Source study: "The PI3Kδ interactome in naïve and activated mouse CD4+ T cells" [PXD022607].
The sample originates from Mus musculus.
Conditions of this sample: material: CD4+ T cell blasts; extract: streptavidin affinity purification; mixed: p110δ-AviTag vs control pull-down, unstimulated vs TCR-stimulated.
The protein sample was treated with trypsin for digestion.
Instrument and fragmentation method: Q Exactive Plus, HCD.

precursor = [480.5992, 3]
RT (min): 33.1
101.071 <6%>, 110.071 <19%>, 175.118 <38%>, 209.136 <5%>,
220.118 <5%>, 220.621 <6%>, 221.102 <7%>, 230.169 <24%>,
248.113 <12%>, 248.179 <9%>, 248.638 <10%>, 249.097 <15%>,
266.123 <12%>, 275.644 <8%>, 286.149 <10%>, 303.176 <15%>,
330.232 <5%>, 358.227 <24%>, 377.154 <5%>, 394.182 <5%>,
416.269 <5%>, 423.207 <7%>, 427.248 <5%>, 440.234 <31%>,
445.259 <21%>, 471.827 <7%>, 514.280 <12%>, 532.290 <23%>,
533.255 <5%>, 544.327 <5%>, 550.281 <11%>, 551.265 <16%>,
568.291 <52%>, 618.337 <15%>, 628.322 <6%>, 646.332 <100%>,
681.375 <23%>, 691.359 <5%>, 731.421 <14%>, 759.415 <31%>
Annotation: 175.12 is y1; 303.18 is y2; 440.23 is y3; 220.62 is y3++; 568.29 is y4; 681.38 is y5; 358.23 is b1; 445.26 is b2; 532.29 is b3; 646.33 is b4; 759.42 is b5; 286.15 is y2-NH3; 423.21 is y3-NH3; 550.28 is y4-H2O; 551.27 is y4-NH3; 427.25 is b2-H2O; 514.28 is b3-H2O; 628.32 is b4-H2O; 330.23 is a1; 618.34 is a4; 731.42 is a5; 266.12 is int QH; 394.18 is int QHQ; 101.07 is immonium Q; 110.07 is immonium H; 230.17 is whole tag
Candidate: (+229.16)-QSSNLIQHQR
Estimated probability: 0.99
Modified residues: a TMT 6/10/11-plex tag on the N-terminus; Matched intensity: 84%; Bond coverage: 9 of 9; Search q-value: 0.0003; Residues the ladder does not order: none